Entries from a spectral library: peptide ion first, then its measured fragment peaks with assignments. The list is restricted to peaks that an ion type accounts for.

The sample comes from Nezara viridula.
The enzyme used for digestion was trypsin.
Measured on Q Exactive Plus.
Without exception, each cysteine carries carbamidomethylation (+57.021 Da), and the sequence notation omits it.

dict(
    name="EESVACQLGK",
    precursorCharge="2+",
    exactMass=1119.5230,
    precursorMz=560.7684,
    mz=[84.045,84.081,86.097,101.071,102.055,129.102,130.086,133.043,147.113,187.107,204.134,231.097,241.083,259.092,289.096,317.217,328.114,360.134,402.181,427.181,445.274,473.215,605.309,676.344,775.404,862.442],
    intensity=[25.8,16.3,92.0,10.4,22.4,38.6,15.1,47.0,25.2,9.6,58.6,28.2,25.6,9.3,12.4,14.1,16.7,8.3,15.3,14.3,8.7,10.5,38.7,100.0,10.8,34.2],
    ion=["immonium E-H2O","immonium K-NH3","immonium L/I","immonium Q","a1","y1-H2O","y1-NH3","immonium C(cam)","y1","y2-NH3","y2","a2","b2-H2O","b2","int. CQ","y3","b3-H2O","int. ACQ","int. CQL","b4-H2O","y4","int. ACQL","y5","y6","y7","y8"]
)
Est. probability: 99%

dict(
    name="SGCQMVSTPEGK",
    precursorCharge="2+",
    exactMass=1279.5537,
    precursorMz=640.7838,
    mz=[101.071,102.056,117.066,129.102,133.043,145.060,147.113,186.123,199.106,204.134,218.059,260.104,277.096,289.096,305.091,333.178,346.117,416.123,420.135,430.229,433.146,513.266,531.275,546.179,560.249,564.191,568.760,600.296,618.310,645.248,663.256,717.377,848.418,958.467,959.445,976.477],
    intensity=[8.1,2.7,3.6,5.0,55.2,14.5,3.4,2.5,2.7,30.2,4.1,3.4,8.8,22.3,33.4,3.8,3.0,2.4,10.9,100.0,13.9,3.2,21.8,3.1,8.0,16.2,3.0,3.1,71.9,2.8,4.3,61.7,53.9,3.4,12.1,24.0],
    ion=["immonium Q","immonium E","a2","y1-H2O","immonium C(cam)","b2","y1","y2-H2O","int. TP","y2","int. GC","int. QM","a3","int. CQ","b3","y3","int. GCQ","b4-NH3","int. CQM","y4","b4","y5-H2O","y5","b5-H2O","y10-NH3 2+","b5","y10 2+","y6-H2O","y6","b6-H2O","b6","y7","y8","y9-H2O","y9-NH3","y9"]
)
Est. probability: 99%

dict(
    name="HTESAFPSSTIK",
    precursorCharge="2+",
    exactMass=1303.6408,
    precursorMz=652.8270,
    mz=[110.071,129.102,130.086,147.113,159.076,211.119,239.113,260.197,337.151,368.155,448.276,455.190,526.225,632.359,643.823,655.280,673.293,779.423,850.462,857.379,937.496,1027.444,1045.455,1048.536,1066.542,1140.528,1167.588],
    intensity=[100.0,21.3,10.7,23.2,3.2,6.3,50.3,8.1,3.2,3.0,2.6,2.9,3.4,27.2,92.7,8.4,23.4,11.8,6.6,3.3,18.2,12.5,6.2,3.2,36.5,8.8,28.8],
    ion=["immonium H","y1-H2O","y1-NH3","y1","int. SA","a2","b2","y2","b6 2+","b3","y4","b4","b5","y6","parent-H2O 2+","b6-H2O","b6","y7","y8","b8","y9","b10-H2O","b10","y10-H2O","y10","b11-H2O","y11"]
)
Est. probability: 99%

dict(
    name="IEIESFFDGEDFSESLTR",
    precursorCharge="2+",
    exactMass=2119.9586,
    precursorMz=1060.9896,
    mz=[175.118,215.138,225.123,235.106,243.133,276.166,346.140,356.218,364.148,372.176,389.249,476.282,485.261,497.200,605.324,692.355,701.351,701.804,719.357,839.425,939.917,954.451,1083.490,1140.512,1237.539,1238.534,1255.542,1402.609,1549.676,1636.707,1765.759,1878.833,1879.837],
    intensity=[10.7,30.9,3.5,2.0,100.0,10.4,2.3,18.8,2.3,4.6,3.6,16.0,10.1,3.0,3.7,18.3,4.2,2.7,3.2,27.9,2.8,27.6,12.3,60.2,2.6,2.7,63.2,73.5,31.7,49.6,23.7,6.9,10.0],
    ion=["y1","a2","b2-H2O","int. SF","b2","y2","int. ESF-H2O","b3","int. ESF","int. EIE","y3","y4","b4","int. SFFD","y5","y6","b6-H2O","y12 2+","b6","y7","y16 2+","y8","y9","y10","y11-H2O","y11-H2O isotope","y11","y12","y13","y14","y15","y16","y16 isotope"]
)
Est. probability: 99%